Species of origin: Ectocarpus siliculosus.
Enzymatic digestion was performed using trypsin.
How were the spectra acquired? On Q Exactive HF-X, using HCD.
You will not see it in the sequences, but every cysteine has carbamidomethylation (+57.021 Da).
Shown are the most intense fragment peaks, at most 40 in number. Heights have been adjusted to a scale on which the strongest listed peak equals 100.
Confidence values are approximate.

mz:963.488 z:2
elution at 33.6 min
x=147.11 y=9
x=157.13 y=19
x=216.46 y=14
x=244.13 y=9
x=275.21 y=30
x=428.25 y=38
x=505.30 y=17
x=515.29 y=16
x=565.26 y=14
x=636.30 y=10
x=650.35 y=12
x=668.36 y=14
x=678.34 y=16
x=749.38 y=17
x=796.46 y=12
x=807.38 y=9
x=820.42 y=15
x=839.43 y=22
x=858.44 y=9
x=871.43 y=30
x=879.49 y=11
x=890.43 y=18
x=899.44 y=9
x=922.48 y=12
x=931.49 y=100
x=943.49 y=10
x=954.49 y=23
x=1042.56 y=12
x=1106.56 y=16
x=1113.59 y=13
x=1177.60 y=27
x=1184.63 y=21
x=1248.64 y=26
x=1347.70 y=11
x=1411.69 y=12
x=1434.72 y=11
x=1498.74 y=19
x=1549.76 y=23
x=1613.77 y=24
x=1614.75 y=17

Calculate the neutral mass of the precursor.
From (m/z − 1.00728) × 2 we get 1924.961 Da.

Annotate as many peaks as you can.
mz,ion
147.11,y1
275.21,y2
505.30,y4
668.36,y5
796.46,y6
943.49,y7
1106.56,y8
1177.60,y9
1248.64,y10
1411.69,y11
1498.74,y12
1613.77,y13
807.38,y13++
871.43,y14++
428.25,b4
515.29,b5
678.34,b6
749.38,b7
820.42,b8
890.43,b15++
650.35,y5-H2O
879.49,y7-CH4SO
1042.56,y8-CH4SO
1113.59,y9-CH4SO
1184.63,y10-CH4SO
1347.70,y11-CH4SO
1434.72,y12-CH4SO
1549.76,y13-CH4SO
839.43,y14-CH4SO++
157.13,a2
931.49,prec-CH4SO++
954.49,prec-H2O++
244.13,int KD

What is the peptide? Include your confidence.
ALKDSYAAYM(+15.99)KYTEKK
Posterior probability: 99%

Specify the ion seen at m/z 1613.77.
Assignment for m/z 1613.77: y13, i.e. the last 13 residues (DSYAAYMKYTEKK), charge 1+.

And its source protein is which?
Imm downregulated 23 (Esi_0085_0010, D7G7Q2), residues 147 to 162.

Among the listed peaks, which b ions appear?
b4, b5, b6, b7, b8 and b15.